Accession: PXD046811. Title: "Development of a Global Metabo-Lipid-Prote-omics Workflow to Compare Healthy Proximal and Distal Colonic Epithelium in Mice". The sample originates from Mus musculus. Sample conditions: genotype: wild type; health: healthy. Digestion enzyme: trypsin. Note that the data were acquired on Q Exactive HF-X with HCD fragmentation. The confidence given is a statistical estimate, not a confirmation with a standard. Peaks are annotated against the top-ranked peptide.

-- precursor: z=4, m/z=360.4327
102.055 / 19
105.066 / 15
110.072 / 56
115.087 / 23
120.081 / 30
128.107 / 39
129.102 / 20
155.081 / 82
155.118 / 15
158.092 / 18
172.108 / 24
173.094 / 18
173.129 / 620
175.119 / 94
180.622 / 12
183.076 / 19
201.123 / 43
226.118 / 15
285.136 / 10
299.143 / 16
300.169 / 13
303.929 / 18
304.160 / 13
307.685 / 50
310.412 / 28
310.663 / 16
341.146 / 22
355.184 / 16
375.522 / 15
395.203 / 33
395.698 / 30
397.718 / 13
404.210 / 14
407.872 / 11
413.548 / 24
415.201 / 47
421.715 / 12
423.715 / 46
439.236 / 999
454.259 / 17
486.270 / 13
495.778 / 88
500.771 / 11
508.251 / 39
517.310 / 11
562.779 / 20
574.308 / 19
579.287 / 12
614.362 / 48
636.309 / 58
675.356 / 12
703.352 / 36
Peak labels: 110.072: imm(H), 307.685: y5 2+, 614.362: y5, 120.081: imm(F), 310.412: y10 4+, 413.548: y10 3+, 562.779: y9-NH3 2+, 129.102: y1-H2O, 183.076: b2-H2O, 102.055: a1, 173.094: a2, 310.663: y10 4+ isotope, 300.169: y7 3+, 517.310: y4
Interpretation: EAPQDFHPDRVK
Probability correct: 90%
Mods: none
Bond coverage: 4 of 11
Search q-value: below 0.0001
Protein's organism: Mus musculus
Measured neutral mass: 1437.702 Da
Order not shown by the fragments: E1-A2, P3-D5, F6-H7, D9-K12